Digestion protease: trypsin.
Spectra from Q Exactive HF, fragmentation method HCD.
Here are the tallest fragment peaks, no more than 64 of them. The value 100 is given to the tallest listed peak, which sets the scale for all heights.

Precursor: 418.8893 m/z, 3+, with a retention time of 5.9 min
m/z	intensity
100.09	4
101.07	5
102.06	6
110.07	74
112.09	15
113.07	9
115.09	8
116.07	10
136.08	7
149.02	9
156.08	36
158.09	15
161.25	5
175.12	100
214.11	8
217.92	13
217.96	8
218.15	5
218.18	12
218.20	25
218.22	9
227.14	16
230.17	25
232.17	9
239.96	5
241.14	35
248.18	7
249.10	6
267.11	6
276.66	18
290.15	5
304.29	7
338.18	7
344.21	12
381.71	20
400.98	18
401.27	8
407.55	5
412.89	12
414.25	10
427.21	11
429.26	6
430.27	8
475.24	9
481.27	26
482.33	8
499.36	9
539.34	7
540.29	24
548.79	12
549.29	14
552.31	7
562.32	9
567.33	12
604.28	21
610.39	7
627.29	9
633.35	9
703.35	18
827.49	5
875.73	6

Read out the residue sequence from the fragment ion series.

From precursor m/z 418.8893 and charge 3+, the neutral mass comes to 1253.646 Da.

y ladder as read from the C-terminus, with water plus a proton (19.018) as the base:
y1 175.12: +156.10 = R
y2 338.18: +163.06 = Y
y3 475.24: +137.06 = H
y4 604.28: +129.04 = E
y5 703.35: +99.07 = V
Gap from the last y ion to MH+: 551.30 = a gap (residues unknown)

Start at 1.007 (a proton) and follow the b series from the N-terminus:
b1 344.21: +343.20 = N with the terminal +229.16
b2 481.27: +137.06 = H
b3 552.31: +71.04 = A

Result: [TMT6plex]-NHAVEHYR, 1253.647 Da (calculated).

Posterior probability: 99%
Annotated peaks: 102.06 (Imm-E) | 110.07 (Imm-H) | 112.09 (Imm-R-NH3) | 136.08 (Imm-Y) | 158.09 (y1-NH3) | 175.12 (y1) | 230.17 (whole tag) | 241.14 (b2^2) | 249.10 (internal EH-H2O) | 267.11 (internal EH) | 276.66 (b3^2) | 338.18 (y2) | 344.21 (b1) | 381.71 (b5-H2O^2) | 475.24 (y3) | 481.27 (b2) | 552.31 (b3) | 604.28 (y4) | 703.35 (y5)